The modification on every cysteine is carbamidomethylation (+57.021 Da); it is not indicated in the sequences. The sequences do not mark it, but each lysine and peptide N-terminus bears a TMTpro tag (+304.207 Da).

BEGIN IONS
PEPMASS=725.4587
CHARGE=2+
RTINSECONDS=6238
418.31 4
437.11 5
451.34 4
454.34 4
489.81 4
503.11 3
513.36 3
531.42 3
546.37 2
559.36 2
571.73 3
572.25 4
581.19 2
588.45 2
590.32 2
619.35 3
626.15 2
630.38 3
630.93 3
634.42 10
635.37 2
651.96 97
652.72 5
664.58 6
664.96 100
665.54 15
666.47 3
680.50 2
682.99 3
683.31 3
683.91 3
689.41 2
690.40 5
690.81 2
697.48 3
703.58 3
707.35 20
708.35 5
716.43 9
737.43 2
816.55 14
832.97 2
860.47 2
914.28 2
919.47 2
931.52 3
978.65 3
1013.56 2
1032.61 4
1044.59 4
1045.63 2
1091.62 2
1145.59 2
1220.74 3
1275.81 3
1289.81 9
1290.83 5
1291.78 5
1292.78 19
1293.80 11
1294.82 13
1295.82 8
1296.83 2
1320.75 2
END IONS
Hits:
1. TLAFGLALLAR [90%]
PTMs: only the fixed ones | Formula: C62[13C]7H117N15[15N]2O16 | Cleavages seen: 7 of 10 | Neutral mass: 1448.903 Da
Matched peaks: 931.52 -> y9, 1044.59 -> y10, 590.32 -> b3, 737.43 -> b4, 978.65 -> b7, 1091.62 -> b8, 1275.81 -> b10, 454.34 -> y4-H2O, 572.25 -> b3-H2O, 716.43 -> p-H2O^2, 1045.63 -> y10+i

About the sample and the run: Source organism: Streptomyces formicae. Recorded for this sample: material: whole-cell biomass; medium: SFM agar; time: 5 days growth. The protein sample was treated with trypsin for digestion. The spectra come from Orbitrap Eclipse, and fragmentation was by CID. The fragment scans are low resolution (about ±0.5 m/z).